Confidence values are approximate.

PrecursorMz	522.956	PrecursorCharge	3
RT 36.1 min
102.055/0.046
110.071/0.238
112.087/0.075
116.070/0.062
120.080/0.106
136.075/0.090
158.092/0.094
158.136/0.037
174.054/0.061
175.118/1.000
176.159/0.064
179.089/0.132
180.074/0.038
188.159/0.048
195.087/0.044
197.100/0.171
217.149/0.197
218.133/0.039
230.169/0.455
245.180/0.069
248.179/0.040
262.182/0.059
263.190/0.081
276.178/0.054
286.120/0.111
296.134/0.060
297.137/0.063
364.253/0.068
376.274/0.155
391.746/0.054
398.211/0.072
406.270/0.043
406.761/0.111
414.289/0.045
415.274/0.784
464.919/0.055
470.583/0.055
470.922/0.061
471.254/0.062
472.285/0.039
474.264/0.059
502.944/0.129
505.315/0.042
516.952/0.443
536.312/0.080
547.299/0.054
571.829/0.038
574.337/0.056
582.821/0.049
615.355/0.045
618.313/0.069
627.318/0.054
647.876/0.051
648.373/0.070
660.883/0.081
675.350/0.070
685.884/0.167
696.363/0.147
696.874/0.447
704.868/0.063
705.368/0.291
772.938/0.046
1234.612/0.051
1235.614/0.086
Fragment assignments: nothing assigned
Best match: unidentified
Precursor neutral mass: 1565.846 Da

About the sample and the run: Derived from Mus musculus. The peptides come from proteins digested with trypsin. Fragmentation by HCD; spectra measured on Q Exactive Plus.